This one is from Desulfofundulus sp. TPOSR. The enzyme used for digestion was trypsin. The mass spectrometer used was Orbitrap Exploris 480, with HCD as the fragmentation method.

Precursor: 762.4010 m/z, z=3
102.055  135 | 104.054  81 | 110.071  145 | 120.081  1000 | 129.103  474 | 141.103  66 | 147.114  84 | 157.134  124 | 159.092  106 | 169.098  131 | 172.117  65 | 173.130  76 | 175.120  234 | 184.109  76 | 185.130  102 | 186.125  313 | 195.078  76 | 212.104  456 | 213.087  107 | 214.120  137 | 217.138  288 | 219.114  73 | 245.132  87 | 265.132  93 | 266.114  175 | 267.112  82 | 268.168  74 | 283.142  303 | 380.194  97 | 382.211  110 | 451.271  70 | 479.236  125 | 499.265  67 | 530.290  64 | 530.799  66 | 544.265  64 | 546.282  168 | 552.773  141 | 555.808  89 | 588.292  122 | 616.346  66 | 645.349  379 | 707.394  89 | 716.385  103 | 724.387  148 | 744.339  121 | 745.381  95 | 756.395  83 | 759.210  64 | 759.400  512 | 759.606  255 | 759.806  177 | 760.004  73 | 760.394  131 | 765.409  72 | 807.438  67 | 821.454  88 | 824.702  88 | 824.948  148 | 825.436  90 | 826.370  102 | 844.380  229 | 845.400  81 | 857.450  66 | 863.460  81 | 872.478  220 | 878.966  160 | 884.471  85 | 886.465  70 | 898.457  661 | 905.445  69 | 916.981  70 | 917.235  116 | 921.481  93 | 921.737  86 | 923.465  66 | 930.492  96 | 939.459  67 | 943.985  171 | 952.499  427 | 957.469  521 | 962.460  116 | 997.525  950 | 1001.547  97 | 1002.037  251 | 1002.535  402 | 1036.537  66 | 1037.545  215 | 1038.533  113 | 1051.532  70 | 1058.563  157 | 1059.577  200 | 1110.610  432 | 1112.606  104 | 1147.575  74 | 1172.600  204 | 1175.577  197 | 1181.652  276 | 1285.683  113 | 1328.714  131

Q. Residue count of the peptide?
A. 19 amino acid residues.

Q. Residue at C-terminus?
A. R, that is, arginine.

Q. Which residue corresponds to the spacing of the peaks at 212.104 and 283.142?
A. The spacing of 71.038 matches alanine (A), whose residue mass is 71.037.

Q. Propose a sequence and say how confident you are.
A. NPAVFDLDKLNWLNGHYIR
P(correct): 0.99

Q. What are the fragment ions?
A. 110.071 -> H immonium, 120.081 -> F immonium, 159.092 -> W immonium, 175.120 -> y1, 184.109 -> a2, 195.078 -> b2-NH3, 212.104 -> b2, 265.132 -> b3-H2O, 266.114 -> b3-NH3, 268.168 -> int(PAV), 283.142 -> b3, 382.211 -> b4, 451.271 -> y3, 645.349 -> y5, 707.394 -> y11(2+), 724.387 -> y18(3+), 756.395 -> precursor-H2O(3+), 759.400 -> y6, 821.454 -> y13(2+), 872.478 -> y7, 878.966 -> y14(2+), 943.985 -> y15-NH3(2+), 952.499 -> y15(2+), 1002.037 -> y16(2+), 1002.535 -> y16(2+) iso1, 1037.545 -> y17(2+), 1058.563 -> y8, 1172.600 -> y9, 1285.683 -> y10
Another precursor seems to contribute: HEIPAVEELEKGPWPSFVADAKQEALR [z=4] - 267.112 -> b2, 380.194 -> b3, 616.346 -> y5, 905.445 -> b8, 1001.547 -> y9, 1147.575 -> b10